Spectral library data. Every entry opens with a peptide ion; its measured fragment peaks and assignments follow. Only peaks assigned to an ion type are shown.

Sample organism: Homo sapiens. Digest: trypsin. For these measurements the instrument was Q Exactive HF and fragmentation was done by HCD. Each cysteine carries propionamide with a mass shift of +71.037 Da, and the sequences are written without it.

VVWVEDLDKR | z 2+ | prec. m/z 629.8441
[102.055,0.30] = imm. E
[159.092,0.76] = imm. W
[171.149,0.67] = a2
[175.119,1.00] = y1
[199.145,0.27] = b2
[303.213,0.58] = y2
[385.224,0.21] = b3
[522.261,0.23] = y8-NH3++
[530.777,0.32] = y8++
[646.359,0.19] = y5
[775.395,0.71] = y6
[874.462,0.63] = y7
[1060.543,0.77] = y8
Confidence: 99%